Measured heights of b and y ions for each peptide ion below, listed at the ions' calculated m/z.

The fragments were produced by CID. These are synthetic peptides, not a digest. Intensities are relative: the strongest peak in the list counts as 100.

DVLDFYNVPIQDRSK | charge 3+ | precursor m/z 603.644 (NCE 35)
(195.627 0.14) (y3++)
(215.103 7.04) (b2)
(234.145 0.19) (y2)
(253.140 0.05) (y4++)
(317.169 0.05) (y5++)
(328.187 2.49) (b3)
(390.246 0.25) (y3)
(422.238 1.85) (y7++)
(443.214 1.82) (b4)
(471.772 0.46) (y8++)
(528.793 3.20) (y9++)
(590.282 1.83) (b5)
(610.325 2.83) (y10++)
(633.331 0.21) (y5)
(683.859 10.68) (y11++)
(741.373 34.81) (y12++)
(746.416 0.15) (y6)
(753.345 0.76) (b6)
(788.394 0.06) (b13++)
(797.915 100.00) (y13++)
(831.910 0.52) (b14++)
(843.468 0.81) (y7)
(847.449 0.40) (y14++)
(867.388 0.10) (b7)
(942.537 0.12) (y8)
(966.457 0.56) (b8)

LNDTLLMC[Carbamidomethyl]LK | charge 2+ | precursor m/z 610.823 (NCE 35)
(228.134 15.12) (b2)
(260.197 5.62) (y2)
(343.161 15.49) (b3)
(389.222 3.41) (y6++)
(420.228 41.55) (y3)
(444.209 16.04) (b4)
(497.259 6.56) (y8++)
(551.268 83.40) (y4)
(554.280 17.69) (y9++)
(557.293 35.21) (b5)
(664.352 100.00) (y5)
(670.377 25.88) (b6)
(777.436 44.41) (y6)
(801.417 27.15) (b7)
(878.484 35.28) (y7)
(961.448 5.52) (b8)
(993.511 64.11) (y8)
(1074.532 12.39) (b9)
(1107.554 9.60) (y9)

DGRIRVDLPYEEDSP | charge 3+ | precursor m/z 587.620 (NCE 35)
(173.056 0.16) (b2)
(203.103 1.23) (y2)
(318.130 0.29) (y3)
(329.157 0.06) (b3)
(349.209 0.97) (b6++)
(406.722 1.86) (b7++)
(442.241 0.03) (b4)
(447.172 0.44) (y4)
(463.264 1.79) (b8++)
(593.322 3.18) (b10++)
(598.342 0.02) (b5)
(657.844 6.52) (b11++)
(660.309 0.16) (y11++)
(697.410 0.16) (b6)
(716.851 0.38) (y12++)
(722.365 10.00) (b12++)
(739.278 0.15) (y6)
(779.878 16.49) (b13++)
(794.902 0.34) (y13++)
(812.437 0.25) (b7)
(823.394 100.00) (b14++)
(823.413 100.00) (y14++)
(836.331 0.23) (y7)
(925.521 0.06) (b8)
(949.415 0.04) (y8)

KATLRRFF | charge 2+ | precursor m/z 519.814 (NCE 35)
(166.086 10.71) (y1)
(200.139 10.99) (b2)
(285.690 2.47) (b5++)
(301.187 2.14) (b3)
(313.155 19.01) (y2)
(313.182 19.01) (y4++)
(363.740 100.00) (b6++)
(369.724 9.93) (y5++)
(420.248 40.72) (y6++)
(455.767 53.66) (y7++)
(469.256 36.94) (y3)
(570.372 20.52) (b5)
(625.357 10.42) (y4)
(726.473 10.66) (b6)
(738.441 2.80) (y5)
(839.489 17.00) (y6)
(873.542 2.44) (b7)
(910.526 6.51) (y7)

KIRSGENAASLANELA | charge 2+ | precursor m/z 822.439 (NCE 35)
(242.186 0.26) (b2)
(332.182 0.56) (y3)
(398.287 3.42) (b3)
(446.225 1.84) (y4)
(464.254 1.65) (b9++)
(485.319 1.87) (b4)
(507.770 2.04) (b10++)
(517.262 2.97) (y5)
(542.341 2.46) (b5)
(564.312 5.69) (b11++)
(599.831 5.93) (b12++)
(630.346 2.87) (y6)
(656.852 17.79) (b13++)
(671.383 9.14) (b6)
(717.378 4.40) (y7)
(721.373 86.23) (b14++)
(758.392 5.68) (y15++)
(777.915 100.00) (b15++)
(785.426 7.92) (b7)
(788.415 2.80) (y8)
(856.464 14.38) (b8)
(859.452 1.03) (y9)
(927.501 35.28) (b9)
(973.495 1.27) (y10)
(1014.533 10.50) (b10)
(1102.537 0.42) (y11)
(1127.617 30.20) (b11)
(1159.559 0.73) (y12)
(1198.654 28.42) (b12)
(1246.591 1.53) (y13)
(1312.697 5.15) (b13)
(1402.692 4.42) (y14)
(1441.739 1.76) (b14)
(1515.776 2.03) (y15)